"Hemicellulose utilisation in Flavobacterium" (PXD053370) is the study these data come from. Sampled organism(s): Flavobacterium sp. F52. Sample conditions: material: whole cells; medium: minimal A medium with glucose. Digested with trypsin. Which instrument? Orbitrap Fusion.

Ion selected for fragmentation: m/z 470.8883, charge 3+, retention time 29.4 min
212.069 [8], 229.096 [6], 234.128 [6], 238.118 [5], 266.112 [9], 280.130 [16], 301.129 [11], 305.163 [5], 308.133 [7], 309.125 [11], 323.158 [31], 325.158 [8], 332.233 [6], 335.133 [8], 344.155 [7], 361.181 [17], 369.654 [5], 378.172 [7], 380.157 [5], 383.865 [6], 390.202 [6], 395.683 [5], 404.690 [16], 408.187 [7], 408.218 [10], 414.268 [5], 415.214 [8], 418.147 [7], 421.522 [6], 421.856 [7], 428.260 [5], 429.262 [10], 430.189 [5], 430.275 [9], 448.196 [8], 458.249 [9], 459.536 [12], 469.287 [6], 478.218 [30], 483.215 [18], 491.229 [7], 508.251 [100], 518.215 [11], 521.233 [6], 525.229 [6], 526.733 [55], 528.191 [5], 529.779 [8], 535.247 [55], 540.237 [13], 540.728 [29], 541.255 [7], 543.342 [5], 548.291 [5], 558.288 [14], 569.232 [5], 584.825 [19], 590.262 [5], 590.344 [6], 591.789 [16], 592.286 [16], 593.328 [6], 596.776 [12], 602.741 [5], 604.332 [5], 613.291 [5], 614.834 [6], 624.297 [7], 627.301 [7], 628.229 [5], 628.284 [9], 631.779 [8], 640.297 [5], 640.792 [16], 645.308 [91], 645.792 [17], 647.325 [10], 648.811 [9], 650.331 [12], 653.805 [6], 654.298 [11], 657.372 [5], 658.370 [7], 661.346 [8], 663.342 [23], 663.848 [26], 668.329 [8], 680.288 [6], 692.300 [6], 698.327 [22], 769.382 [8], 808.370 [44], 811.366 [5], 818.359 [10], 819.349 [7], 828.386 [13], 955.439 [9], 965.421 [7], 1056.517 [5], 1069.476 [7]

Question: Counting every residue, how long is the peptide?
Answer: 11 residues in total.

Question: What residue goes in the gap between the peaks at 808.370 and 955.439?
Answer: With a residue mass of 147.068, phenylalanine (F) matches the gap of 147.069.

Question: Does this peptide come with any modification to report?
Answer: Negative.

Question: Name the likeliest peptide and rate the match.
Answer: NNLNFYHFGER (confidence 0.99)

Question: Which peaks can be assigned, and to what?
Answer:
361.181  y3
508.251  y4
645.308  y5
323.158  y5²⁺
808.370  y6
404.690  y6²⁺
955.439  y7
478.218  y7²⁺
1069.476  y8
535.247  y8²⁺
591.789  y9²⁺
648.811  y10²⁺
229.096  b2
344.155  y3-NH3
491.229  y4-NH3
627.301  y5-H2O
628.284  y5-NH3
395.683  y6-H2O²⁺
526.733  y8-NH3²⁺
640.297  y10-NH3²⁺
212.069  b2-NH3
301.129  YH internal
448.196  FYH internal
592.286  y9²⁺+i

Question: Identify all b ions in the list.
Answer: b2.

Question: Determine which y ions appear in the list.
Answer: y3, y4, y5, y6, y7, y8, y9 and y10.